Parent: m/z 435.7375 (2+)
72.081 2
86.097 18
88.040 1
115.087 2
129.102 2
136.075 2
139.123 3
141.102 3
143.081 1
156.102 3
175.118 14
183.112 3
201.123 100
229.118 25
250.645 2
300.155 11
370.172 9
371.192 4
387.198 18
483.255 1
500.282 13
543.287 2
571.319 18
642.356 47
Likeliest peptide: DIAALPDR
ID confidence: near certain
Calculated mass: 869.4607 Da; Error: -0.3 ppm; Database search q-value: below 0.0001; Protein match: Uncharacterized protein (SMACR_05136, A0A8S8ZPV3); Location: 49-56; Observed mass: 869.460 Da; Order not fixed by the main ion series: D1-I2, P6-D7
Ion assignments:
86.10: L/I immonium
88.04: a1
115.09: internal AA-CO
143.08: internal AA
175.12: y1
201.12: a2
229.12: b2
250.65: y4++
300.16: b3
370.17: y3-NH3
371.19: b4
387.20: y3
483.26: y4-NH3
500.28: y4
571.32: y5
642.36: y6

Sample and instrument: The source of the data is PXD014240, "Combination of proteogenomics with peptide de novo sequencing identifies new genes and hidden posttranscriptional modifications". The sample was obtained from Sordaria macrospora. The sample: strain: R19027 (wild type); genotype: wild type; genome: PRJNA391581; material: mycelium; time: 7 days; medium: BMM liquid medium; method: trypsin digestion, pH 8. Enzymatic digestion was performed using trypsin.